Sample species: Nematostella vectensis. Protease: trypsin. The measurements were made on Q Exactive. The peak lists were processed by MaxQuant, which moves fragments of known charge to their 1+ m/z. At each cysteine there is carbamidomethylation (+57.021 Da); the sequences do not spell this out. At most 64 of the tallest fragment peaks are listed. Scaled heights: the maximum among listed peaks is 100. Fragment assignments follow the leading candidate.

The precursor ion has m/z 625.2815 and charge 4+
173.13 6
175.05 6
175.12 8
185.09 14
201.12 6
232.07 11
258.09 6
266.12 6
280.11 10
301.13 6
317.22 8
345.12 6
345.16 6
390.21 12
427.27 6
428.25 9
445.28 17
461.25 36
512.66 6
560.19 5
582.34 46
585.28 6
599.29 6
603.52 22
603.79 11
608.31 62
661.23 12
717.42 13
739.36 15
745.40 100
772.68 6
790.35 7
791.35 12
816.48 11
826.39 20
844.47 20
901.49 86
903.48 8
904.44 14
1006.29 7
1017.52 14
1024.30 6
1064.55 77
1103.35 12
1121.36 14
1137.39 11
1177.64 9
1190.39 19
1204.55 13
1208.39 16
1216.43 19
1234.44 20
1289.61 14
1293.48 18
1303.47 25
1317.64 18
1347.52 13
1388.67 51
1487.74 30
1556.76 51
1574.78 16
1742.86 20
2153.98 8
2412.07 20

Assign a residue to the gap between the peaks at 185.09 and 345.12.
The step is 160.03; cysteine (C) with carbamidomethylation has residue mass 160.03 and matches it.

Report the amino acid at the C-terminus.
Lysine (K).

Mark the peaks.
317.22 [y3]; 445.28 [y4]; 582.34 [y5]; 745.40 [y6]; 844.47 [y7]; 901.49 [y8]; 1064.55 [y9]; 1177.64 [y10]; 2153.98 [y18]; 603.52 [y20^4]; 185.09 [b2]; 345.12 [b3]; 1121.36 [b9]; 1208.39 [b10]; 427.27 [y4-H2O]; 428.25 [y4-NH3]; 1103.35 [b9-H2O]; 1190.39 [b10-H2O]; 1303.47 [b11-H2O]; 173.13 [int(SL-CO)]; 201.12 [int(SL)]; 258.09 [int(PC)]; 266.12 [int(HQ)]; 301.13 [int(YH)]; 560.19 [int(FCDH)]

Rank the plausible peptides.
SPCFCDHCGSLLYGVYHQGLK - 99%